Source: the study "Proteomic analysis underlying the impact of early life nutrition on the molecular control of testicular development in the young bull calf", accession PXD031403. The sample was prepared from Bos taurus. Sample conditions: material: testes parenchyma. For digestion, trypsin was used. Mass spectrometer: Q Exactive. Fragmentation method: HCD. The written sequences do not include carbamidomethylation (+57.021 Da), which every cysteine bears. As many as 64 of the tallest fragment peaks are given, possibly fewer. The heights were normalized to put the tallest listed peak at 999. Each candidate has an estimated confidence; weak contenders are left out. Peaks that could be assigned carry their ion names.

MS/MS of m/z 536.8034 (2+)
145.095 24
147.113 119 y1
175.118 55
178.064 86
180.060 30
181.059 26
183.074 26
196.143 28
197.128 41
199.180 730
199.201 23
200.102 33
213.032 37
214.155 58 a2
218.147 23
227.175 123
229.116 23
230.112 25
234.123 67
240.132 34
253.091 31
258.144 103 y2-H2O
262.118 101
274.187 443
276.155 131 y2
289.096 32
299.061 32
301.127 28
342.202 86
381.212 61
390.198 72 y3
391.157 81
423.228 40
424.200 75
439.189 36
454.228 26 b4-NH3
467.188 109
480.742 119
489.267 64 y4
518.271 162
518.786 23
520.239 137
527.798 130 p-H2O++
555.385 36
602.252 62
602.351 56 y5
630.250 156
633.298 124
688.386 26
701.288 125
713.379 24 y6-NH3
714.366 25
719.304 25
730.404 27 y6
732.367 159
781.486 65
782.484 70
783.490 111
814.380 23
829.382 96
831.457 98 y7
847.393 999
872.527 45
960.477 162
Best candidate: QLTQLVNEK
Confidence: 90%
PTMs: none | Calculated monoisotopic mass: 1071.5924 Da | Precursor mass error: -0.2 ppm | Explained intensity: 15% | Backbone bonds with an ion: 7 of 8 | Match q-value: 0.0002